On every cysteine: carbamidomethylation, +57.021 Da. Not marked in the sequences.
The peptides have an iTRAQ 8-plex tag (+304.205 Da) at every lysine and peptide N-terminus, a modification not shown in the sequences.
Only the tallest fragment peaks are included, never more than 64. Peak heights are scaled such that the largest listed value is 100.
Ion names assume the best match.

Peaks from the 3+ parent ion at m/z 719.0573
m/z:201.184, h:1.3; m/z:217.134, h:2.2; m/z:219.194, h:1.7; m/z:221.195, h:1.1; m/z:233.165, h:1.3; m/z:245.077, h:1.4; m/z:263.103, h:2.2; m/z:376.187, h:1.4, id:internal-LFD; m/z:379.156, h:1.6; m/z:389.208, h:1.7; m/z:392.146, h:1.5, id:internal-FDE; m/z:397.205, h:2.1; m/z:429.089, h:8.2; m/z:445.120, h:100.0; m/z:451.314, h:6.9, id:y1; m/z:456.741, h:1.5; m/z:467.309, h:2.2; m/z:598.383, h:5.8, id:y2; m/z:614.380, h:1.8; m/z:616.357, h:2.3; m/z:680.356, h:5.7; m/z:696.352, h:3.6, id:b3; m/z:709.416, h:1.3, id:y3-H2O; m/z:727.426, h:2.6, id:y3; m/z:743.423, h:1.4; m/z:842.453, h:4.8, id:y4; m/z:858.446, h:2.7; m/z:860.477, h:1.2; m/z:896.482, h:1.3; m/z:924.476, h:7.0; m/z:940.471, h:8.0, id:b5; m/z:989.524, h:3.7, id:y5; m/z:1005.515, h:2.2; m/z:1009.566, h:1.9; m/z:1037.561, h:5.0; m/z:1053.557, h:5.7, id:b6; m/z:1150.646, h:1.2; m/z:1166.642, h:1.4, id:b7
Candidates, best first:
1. M[Dioxidation]LDPFLLFDEFK (prob. 0.85)
Mods: dioxidation on M1 | Molecular formula: C88[13C]14H155N19[15N]2O27S | Theoretical neutral mass: 2154.1532 Da | Precursor error: -1.5 ppm | Backbone bonds with an ion: 8 of 11 | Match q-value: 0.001 | Precursor neutral mass: 2154.150 Da

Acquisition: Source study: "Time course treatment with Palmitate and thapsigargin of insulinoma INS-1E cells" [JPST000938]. Organism of origin: Rattus rattus. Rat INS-1E insulinoma cells were treated with palmitate or thapsigargin over a time course (0, 4, 16, 24 h) in biological duplicate, each set labelled with iTRAQ 8-plex. The study maps the beta-cell proteome response to lipotoxicity and ER stress. Recorded for this sample: material: INS-1E insulinoma cells; strain: INS-1E. The sample was digested using trypsin. The mass spectrometer used was LTQ Orbitrap Velos, with HCD as the fragmentation method.